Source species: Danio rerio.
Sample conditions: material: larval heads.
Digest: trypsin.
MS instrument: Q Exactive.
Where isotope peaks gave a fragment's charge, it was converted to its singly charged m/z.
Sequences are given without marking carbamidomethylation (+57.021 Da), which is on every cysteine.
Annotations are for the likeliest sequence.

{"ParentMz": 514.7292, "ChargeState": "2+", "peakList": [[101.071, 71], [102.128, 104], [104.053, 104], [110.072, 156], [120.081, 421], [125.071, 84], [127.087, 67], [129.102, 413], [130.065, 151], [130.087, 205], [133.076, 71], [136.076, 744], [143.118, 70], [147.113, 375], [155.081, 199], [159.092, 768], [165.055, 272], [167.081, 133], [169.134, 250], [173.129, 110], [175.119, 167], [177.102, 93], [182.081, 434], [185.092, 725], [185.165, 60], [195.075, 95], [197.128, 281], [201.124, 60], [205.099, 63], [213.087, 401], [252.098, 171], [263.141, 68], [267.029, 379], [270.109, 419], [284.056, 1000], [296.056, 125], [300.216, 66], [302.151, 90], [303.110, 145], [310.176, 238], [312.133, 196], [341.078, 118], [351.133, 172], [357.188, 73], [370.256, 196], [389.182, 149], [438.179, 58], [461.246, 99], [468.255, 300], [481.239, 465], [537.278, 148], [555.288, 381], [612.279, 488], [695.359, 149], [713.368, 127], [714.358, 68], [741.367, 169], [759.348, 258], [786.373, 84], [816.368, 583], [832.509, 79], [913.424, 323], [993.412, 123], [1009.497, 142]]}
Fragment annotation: {"y1": 147.113, "y2": 310.176, "y4": 481.239, "y5": 612.279, "y6": 759.348, "y7": 816.368, "y8": 913.424, "b2": 213.087, "b3": 270.109, "y1-H2O": 129.102, "y1-NH3": 130.087, "b2-H2O": 195.075, "b3-H2O": 252.098, "a2": 185.092, "int PG-CO": 127.087, "int PG": 155.081, "int PGF": 302.151, "int MGN": 303.110, "immonium M": 104.053, "immonium F": 120.081, "immonium Y": 136.076}
Possible peptides: {"DPGFMGNYK": "confident"}
Modified residues: none
Chemical formula: C46H65N11O14S
Theoretical neutral mass: 1027.4433 Da
Cleavages seen: 7 of 8
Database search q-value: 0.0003
Protein: Beta-crystallin B1 (crybb1, Q6DGZ8)
Position in protein: 34-42
Taxon: Danio rerio
Precursor neutral mass: 1027.444 Da
Termini: one end was not made by the enzyme